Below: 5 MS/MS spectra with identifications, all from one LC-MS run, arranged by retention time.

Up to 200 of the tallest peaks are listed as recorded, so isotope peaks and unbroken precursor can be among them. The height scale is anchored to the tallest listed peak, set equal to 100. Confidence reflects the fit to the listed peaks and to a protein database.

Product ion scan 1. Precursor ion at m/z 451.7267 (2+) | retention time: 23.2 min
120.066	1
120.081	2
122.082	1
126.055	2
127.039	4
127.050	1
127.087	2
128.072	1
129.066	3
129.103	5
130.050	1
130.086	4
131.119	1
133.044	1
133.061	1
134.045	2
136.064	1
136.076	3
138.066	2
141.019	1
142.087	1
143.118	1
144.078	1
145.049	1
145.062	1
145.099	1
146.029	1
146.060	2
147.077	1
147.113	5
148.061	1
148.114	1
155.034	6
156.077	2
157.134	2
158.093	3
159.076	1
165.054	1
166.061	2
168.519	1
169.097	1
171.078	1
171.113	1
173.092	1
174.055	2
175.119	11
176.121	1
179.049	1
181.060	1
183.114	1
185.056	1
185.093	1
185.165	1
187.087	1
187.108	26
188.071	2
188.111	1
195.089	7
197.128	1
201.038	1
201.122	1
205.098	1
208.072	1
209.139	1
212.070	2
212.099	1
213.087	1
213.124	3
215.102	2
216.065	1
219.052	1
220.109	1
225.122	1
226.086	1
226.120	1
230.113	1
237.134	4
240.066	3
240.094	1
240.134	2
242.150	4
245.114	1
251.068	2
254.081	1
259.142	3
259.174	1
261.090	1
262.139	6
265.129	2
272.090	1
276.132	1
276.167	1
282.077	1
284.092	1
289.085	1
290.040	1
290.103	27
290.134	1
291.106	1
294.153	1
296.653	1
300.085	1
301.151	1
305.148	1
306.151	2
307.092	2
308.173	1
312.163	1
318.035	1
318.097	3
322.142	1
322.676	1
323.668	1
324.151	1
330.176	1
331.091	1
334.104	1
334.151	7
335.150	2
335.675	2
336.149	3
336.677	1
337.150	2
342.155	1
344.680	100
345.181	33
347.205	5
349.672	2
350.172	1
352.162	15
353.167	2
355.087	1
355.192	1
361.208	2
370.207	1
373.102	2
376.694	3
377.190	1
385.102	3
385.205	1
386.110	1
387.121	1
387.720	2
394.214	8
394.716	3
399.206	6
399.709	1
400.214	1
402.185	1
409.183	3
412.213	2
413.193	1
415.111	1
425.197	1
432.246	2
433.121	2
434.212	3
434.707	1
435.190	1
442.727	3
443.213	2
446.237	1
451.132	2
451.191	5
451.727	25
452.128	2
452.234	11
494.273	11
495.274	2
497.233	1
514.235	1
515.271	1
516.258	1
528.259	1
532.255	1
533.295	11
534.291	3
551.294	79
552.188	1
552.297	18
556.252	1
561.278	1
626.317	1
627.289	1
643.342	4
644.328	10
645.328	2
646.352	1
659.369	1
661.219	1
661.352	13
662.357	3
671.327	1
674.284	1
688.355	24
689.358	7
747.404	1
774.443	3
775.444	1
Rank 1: DVHGFATR [0.99]
Peak labels: 120.081 -> F immonium, 145.099 -> AT-CO internal, 158.093 -> y1-NH3+, 173.092 -> AT internal, 175.119 -> y1+, 176.121 -> y1+ isotope, 187.108 -> a2+, 188.111 -> a2+ isotope, 195.089 -> HG internal, 205.098 -> b4++, 209.139 -> VH-CO internal, 215.102 -> b2+, 237.134 -> VH internal, 259.142 -> y2-NH3+, 276.132 -> GFA internal, 276.167 -> y2+, 330.176 -> y3-NH3+, 334.151 -> b3-H2O+, 335.675 -> y6-H2O++, 342.155 -> HGF internal, 344.680 -> y6++, 345.181 -> y6++ isotope, 347.205 -> y3+, 352.162 -> b3+, 353.167 -> b3+ isotope, 385.205 -> y7-H2O++, 394.214 -> y7++, 394.716 -> y7++ isotope, 409.183 -> b4+, 413.193 -> HGFA internal, 442.727 -> precursor-H2O++, 443.213 -> precursor-NH3++, 451.727 -> precursor++, 494.273 -> y4+, 495.274 -> y4+ isotope, 528.259 -> a5+, 551.294 -> y5+, 552.297 -> y5+ isotope, 556.252 -> b5+, 627.289 -> b6+, 671.327 -> y6-NH3+, 688.355 -> y6+, 689.358 -> y6+ isotope

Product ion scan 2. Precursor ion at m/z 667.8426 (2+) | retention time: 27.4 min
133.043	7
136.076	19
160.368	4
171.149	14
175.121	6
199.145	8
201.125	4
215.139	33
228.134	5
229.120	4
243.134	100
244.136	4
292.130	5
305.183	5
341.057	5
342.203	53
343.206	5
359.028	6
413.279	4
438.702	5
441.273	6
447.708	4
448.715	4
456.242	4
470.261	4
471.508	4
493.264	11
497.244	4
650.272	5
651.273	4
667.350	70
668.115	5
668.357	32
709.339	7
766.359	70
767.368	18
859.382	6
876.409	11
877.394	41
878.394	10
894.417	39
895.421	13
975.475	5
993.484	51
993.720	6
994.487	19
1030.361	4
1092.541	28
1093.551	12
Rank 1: LEVVQGTDSTGTK [0.99]
Peak labels: 171.149 -> VV-CO internal, 199.145 -> VV internal, 201.125 -> EV-CO internal, 215.139 -> a2+, 228.134 -> VQ internal, 229.120 -> EV internal, 243.134 -> b2+, 244.136 -> b2+ isotope, 305.183 -> y3+, 342.203 -> b3+, 343.206 -> b3+ isotope, 413.279 -> a4+, 438.702 -> y9-H2O++, 441.273 -> b4+, 447.708 -> y9++, 493.264 -> y5+, 497.244 -> y10++, 709.339 -> y7+, 766.359 -> y8+, 767.368 -> y8+ isotope, 876.409 -> y9-H2O+, 877.394 -> y9-NH3+, 878.394 -> y9-NH3+ isotope, 894.417 -> y9+, 895.421 -> y9+ isotope, 975.475 -> y10-H2O+, 993.484 -> y10+, 994.487 -> y10+ isotope, 1092.541 -> y11+, 1093.551 -> y11+ isotope

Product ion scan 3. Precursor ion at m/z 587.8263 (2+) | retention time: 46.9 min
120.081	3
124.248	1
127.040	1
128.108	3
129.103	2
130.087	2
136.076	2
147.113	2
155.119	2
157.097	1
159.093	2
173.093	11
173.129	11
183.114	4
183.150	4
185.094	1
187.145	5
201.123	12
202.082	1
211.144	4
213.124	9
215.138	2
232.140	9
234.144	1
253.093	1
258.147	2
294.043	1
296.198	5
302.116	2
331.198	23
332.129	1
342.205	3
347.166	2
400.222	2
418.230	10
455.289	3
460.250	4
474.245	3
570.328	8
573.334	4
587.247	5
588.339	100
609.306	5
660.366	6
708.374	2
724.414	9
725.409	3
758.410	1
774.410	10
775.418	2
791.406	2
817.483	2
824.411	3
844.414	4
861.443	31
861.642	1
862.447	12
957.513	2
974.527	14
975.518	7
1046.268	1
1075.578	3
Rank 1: VTISNSLIDGR [0.99]
Peak labels: 173.129 -> a2+, 183.114 -> b2-H2O+, 187.145 -> TI-CO internal, 201.123 -> b2+, 202.082 -> SN internal, 215.138 -> TI internal, 232.140 -> y2+, 296.198 -> b3-H2O+, 347.166 -> y3+, 460.250 -> y4+, 573.334 -> y5+, 660.366 -> y6+, 774.410 -> y7+, 775.418 -> y7+ isotope, 844.414 -> y8-NH3+, 861.443 -> y8+, 862.447 -> y8+ isotope, 974.527 -> y9+, 1075.578 -> y10+

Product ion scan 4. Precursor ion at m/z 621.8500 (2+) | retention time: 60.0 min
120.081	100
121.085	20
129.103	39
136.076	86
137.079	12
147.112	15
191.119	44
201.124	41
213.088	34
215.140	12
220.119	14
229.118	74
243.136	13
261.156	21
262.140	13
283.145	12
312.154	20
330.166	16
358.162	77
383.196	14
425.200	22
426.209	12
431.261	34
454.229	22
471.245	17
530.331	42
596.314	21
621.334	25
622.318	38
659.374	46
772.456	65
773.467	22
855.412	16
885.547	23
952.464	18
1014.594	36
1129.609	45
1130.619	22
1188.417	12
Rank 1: IDELLEVGLNK [0.99]
Peak labels: 129.103 -> y1-H2O+, 147.112 -> y1+, 201.124 -> a2+, 215.140 -> EL-CO internal, 229.118 -> b2+, 243.136 -> EL internal, 261.156 -> y2+, 330.166 -> a3+, 358.162 -> b3+, 431.261 -> y4+, 471.245 -> b4+, 530.331 -> y5+, 659.374 -> y6+, 772.456 -> y7+, 885.547 -> y8+, 1129.609 -> y10+, 1130.619 -> y10+ isotope

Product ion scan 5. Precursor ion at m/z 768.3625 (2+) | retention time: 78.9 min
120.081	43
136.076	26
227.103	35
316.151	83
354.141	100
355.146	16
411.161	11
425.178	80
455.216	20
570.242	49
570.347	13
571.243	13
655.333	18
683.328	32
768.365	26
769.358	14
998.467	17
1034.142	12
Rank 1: [Gln->pyro-Glu]-QANGALPLEDDLPEA [0.90]
Peak labels: 227.103 -> PE internal, 316.151 -> y3+, 354.141 -> b4+, 355.146 -> b4+ isotope, 425.178 -> b5+, 455.216 -> PLED internal, 570.242 -> PLEDD internal, 571.243 -> PLEDD internal isotope, 683.328 -> PLEDDL internal, 768.365 -> precursor++, 998.467 -> y9+

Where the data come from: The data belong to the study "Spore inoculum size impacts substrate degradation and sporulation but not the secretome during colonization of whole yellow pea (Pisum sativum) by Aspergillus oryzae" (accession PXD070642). Organisms in this study: Lathyrus oleraceus and Aspergillus oryzae RIB40. Aqueous extracts of colonized peas; SDC lysis, TCEP/CAA reduction-alkylation, Lys-C/trypsin digestion, C18 cleanup; nanoLC C18 85 min gradient, Orbitrap Exploris 480 DDA HCD, technical triplicates. For digestion, trypsin was used. The mass spectrometer was Orbitrap Exploris 480.